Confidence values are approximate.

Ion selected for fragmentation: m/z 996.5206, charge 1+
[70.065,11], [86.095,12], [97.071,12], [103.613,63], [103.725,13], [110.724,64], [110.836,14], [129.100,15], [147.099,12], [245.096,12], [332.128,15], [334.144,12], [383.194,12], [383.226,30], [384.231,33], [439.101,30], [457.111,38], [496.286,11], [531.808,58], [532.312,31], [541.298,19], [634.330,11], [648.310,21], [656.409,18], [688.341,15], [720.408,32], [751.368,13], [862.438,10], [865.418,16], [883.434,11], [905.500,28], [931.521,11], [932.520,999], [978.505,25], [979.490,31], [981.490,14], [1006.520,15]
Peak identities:
| m/z | ion |
|---|---|
| 932.520 | p-CH4SO |
| 720.408 | y6 |
| 979.490 | p-NH3 |
| 978.505 | p-H2O |
| 656.409 | y6-CH4SO |
| 865.418 | b7 |
| 688.341 | b6-CH4SO |
| 86.095 | Imm-L/I |
Putative IDs:
- FETAM(ox)RLL: 90%
Molecular formula: C44H73N11O13S
Calculated monoisotopic mass: 995.5110 Da
Error: +2.3 ppm
Matched intensity: 64%
Bond coverage: 2 of 7
From protein: Coatomer subunit alpha (COPA, P53621)
Precursor neutral mass: 995.513 Da
Order taken from the database: F1-E2, T3-L7

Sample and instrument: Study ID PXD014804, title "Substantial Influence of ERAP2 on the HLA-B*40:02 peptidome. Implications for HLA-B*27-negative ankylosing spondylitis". The sample comes from Homo sapiens. Measurement was carried out with no protease digestion. Fragmentation by HCD; spectra measured on Q Exactive.